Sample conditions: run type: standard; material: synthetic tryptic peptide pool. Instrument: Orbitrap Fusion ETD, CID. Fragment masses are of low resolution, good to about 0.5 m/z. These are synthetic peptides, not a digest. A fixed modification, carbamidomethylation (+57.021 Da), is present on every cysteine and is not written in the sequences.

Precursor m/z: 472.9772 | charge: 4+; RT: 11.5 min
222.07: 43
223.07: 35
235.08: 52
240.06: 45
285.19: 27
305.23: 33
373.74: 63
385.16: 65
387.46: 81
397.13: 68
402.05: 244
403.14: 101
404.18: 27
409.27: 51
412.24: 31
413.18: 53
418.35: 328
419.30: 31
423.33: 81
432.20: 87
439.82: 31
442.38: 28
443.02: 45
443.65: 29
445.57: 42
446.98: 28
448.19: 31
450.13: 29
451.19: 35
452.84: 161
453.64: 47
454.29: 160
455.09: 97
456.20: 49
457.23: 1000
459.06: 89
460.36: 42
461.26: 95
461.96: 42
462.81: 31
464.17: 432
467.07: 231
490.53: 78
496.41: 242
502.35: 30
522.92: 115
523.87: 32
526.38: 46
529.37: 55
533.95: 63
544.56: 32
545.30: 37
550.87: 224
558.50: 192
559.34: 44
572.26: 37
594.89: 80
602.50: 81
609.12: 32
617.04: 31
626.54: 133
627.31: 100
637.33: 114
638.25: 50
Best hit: (pyro)-QKYPHHASAIM(ox)GHQER
Chance of being right: 99%
Mods: cyclisation to pyroglutamate on the N-terminus and oxidation on M11
Formula: C81H121N27O24S
Share of listed intensity explained: 32%
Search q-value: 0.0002
Explained peaks: 240.06 b2, 387.46 y6(2+) or b6(2+), 418.35 y11(3+), 423.33 b7(2+), 432.20 y3, 464.17 y12(3+), 467.07 b8(2+), 496.41 y13(3+), 522.92 y9(2+), 558.50 y10(2+), 637.33 b5, 638.25 b5 isotope